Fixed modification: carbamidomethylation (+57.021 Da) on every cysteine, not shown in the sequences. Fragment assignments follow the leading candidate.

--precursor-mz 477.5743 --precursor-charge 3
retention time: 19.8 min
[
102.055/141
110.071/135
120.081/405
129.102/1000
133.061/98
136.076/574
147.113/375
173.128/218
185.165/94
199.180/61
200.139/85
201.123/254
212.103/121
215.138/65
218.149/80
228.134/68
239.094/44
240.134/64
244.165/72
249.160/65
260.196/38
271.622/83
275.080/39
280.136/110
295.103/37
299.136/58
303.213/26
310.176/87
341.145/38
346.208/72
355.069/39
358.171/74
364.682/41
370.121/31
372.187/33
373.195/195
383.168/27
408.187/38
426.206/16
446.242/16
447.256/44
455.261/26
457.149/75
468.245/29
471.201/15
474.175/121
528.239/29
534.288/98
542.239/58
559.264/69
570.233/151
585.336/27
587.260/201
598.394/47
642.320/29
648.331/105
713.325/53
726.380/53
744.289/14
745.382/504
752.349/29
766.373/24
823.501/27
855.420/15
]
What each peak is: 129.102 -> y1-H2O, 147.113 -> y1, 200.139 -> y2-H2O, 201.123 -> y2-NH3, 218.149 -> y2, 299.136 -> int. PNS, 346.208 -> y4, 364.682 -> y8-NH3++, 373.195 -> y8++, 447.256 -> y5, 457.149 -> b5-NH3, 474.175 -> b5, 528.239 -> int. PNSTGA, 534.288 -> y6, 559.264 -> a6, 570.233 -> b6-NH3, 587.260 -> b6, 648.331 -> y7, 745.382 -> y8
Plausible peptides: {"AGACNIVPNSTGAAK": "almost certain"}
Modifications: only the fixed ones
Formula: C58H99N19O21S
Theoretical neutral mass: 1429.6984 Da
Mass error: +1.9 ppm
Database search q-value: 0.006

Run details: The peptides come from proteins digested with trypsin. Instrument for these spectra: Q Exactive HF.